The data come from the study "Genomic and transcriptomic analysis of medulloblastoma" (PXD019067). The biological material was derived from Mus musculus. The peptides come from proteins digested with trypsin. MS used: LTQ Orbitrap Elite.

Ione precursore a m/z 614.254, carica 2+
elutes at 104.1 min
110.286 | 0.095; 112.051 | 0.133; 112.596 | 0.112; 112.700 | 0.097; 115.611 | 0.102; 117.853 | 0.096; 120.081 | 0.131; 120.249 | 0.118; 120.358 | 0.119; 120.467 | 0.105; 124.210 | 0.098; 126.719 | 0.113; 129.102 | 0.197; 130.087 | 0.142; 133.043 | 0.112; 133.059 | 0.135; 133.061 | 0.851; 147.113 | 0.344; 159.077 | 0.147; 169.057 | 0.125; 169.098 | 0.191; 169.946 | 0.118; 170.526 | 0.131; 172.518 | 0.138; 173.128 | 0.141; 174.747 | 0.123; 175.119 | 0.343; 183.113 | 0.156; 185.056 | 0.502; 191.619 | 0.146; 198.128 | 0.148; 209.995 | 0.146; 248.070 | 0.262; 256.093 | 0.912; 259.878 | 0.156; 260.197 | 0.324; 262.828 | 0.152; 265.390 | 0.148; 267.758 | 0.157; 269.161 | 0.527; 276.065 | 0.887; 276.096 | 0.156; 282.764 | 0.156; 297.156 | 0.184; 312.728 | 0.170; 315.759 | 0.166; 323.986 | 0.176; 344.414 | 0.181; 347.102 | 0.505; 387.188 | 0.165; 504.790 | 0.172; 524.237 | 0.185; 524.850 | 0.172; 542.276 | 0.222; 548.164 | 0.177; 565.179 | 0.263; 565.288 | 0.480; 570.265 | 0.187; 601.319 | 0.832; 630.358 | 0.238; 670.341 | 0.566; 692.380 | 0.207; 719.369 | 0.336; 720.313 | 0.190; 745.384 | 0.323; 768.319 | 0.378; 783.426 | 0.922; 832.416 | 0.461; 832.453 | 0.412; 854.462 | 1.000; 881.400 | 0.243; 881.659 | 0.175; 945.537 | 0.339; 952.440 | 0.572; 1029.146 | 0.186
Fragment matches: {"y1-H2O": 129.102, "y1-NH3": 130.087, "immonium C(cam)": 133.043, "y1": 147.113, "a2": 248.070, "y2": 260.197, "b2": 276.065, "b3": 347.102, "y5": 601.319, "y6-H3PO4": 670.341, "y6": 768.319, "y7-H3PO4": 783.426, "y8-H3PO4": 854.462, "y7": 881.400, "y8": 952.440}
Peptide call: DC[Carbamidomethyl]ALS[Phospho]PDELK [0.99]
Formula: C47H79N12O22PS
Explained intensity: 36%
Bonds covered: 6 of 9
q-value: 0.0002
Taxon: Mus musculus
Residues the ladder does not order: D1-C2, P6-E8